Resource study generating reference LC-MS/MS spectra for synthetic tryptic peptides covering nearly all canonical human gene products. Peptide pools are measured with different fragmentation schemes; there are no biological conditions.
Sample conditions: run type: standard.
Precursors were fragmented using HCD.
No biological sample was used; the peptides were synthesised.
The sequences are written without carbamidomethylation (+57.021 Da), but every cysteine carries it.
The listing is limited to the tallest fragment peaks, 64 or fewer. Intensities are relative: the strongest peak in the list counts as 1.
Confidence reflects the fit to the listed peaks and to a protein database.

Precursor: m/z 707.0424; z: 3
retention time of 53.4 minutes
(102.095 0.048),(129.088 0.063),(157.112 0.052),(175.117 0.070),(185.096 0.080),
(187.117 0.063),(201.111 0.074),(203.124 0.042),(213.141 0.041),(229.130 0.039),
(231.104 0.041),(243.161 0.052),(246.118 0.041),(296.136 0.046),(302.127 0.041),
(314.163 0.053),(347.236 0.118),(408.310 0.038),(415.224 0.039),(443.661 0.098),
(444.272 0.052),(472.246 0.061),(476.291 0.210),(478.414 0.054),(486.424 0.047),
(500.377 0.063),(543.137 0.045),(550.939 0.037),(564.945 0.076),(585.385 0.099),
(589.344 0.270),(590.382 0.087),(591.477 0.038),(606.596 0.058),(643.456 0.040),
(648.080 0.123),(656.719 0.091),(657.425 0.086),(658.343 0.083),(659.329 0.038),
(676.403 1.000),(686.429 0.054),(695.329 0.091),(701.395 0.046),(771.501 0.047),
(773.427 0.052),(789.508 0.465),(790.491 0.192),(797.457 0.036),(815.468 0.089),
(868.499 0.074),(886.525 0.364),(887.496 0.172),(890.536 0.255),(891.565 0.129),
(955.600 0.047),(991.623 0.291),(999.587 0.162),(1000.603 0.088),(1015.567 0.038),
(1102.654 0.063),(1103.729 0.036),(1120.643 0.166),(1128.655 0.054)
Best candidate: LDKDITEAIETTISLETAR, probability 0.60; alternatively another sequence or form, probability 0.40
What each peak is: 175.117 (y1) | 229.130 (y2-17) | 472.246 (b4) | 658.343 (y6-18) | 659.329 (y6-17)